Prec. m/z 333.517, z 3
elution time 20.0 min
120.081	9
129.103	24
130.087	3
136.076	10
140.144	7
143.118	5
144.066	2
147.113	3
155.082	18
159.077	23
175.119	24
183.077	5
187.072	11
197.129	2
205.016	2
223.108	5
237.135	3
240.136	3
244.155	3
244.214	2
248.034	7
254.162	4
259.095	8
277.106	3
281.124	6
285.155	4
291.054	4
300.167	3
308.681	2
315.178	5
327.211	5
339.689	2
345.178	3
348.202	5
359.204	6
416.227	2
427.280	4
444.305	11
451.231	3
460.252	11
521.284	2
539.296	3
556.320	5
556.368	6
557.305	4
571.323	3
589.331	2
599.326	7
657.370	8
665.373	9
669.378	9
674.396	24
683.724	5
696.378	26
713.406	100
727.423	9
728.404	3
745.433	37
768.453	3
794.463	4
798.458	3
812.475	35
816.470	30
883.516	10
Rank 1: DAVPRTPSR
Est. probability: 95%
Runners-up: n/a
PTMs: none
Calculated mass: 997.5305 Da
Matched intensity: 46%
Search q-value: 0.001
Protein's organism: Homo sapiens
Neutral mass: 997.529 Da
Order taken from the database: P7-S8
Fragment matches: a2 (159.077); y1 (175.119); b2 (187.072); internal VP (197.129); internal PR (254.162); y5-NH3^2+ (300.167); y5^2+ (308.681); y6-H2O^2+ (348.202); y3 (359.204); y4 (460.252); b5-H2O (521.284); b5 (539.296); y5-NH3 (599.326); y6-NH3 (696.378); y6 (713.406); y7-H2O (794.463); y7 (812.475); y8 (883.516)

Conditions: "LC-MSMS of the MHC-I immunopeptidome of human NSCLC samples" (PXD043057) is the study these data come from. Species sampled: Homo sapiens. The sample: material: lung tumor tissue; clinical group: non-small cell lung carcinoma; extract: MHC class I immunoprecipitation (W6/32), eluted peptides. Data were acquired on peptides that had not been treated with a protease. The experiment used orbitrap as its mass spectrometer.